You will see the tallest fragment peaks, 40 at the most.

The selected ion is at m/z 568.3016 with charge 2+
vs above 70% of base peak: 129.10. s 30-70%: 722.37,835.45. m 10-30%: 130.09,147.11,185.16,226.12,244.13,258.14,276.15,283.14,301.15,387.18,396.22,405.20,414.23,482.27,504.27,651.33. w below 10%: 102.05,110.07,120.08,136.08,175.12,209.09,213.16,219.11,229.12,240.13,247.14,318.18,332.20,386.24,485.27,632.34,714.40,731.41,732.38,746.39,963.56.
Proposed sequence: GDKLAFVEEK
Confidence: high
Molecular formula: C51H82N12O17
Calculated monoisotopic mass: 1134.5921 Da
Cleavages seen: 8 of 9
Precursor neutral mass: 1134.589 Da
Order not fixed by the main ion series: G1-D2
Ions assigned: {"102.05": "immonium E", "120.08": "immonium F", "129.10": "y1-H2O", "130.09": "y1-NH3", "147.11": "y1", "219.11": "internal-AF", "229.12": "internal-VE", "244.13": "internal-DK", "247.14": "internal-FV", "258.14": "y2-H2O", "276.15": "y2", "283.14": "b3-H2O", "301.15": "b3", "318.18": "internal-AFV", "332.20": "internal-LAF", "386.24": "a4", "387.18": "y3-H2O", "396.22": "b4-H2O", "405.20": "y3", "414.23": "b4", "482.27": "y8^2+", "485.27": "b5", "504.27": "y4", "632.34": "b6", "651.33": "y5", "722.37": "y6", "731.41": "b7", "835.45": "y7"}

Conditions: The sample was sourced from Homo sapiens. Protease for the digest: trypsin. Precursor fragmentation: HCD.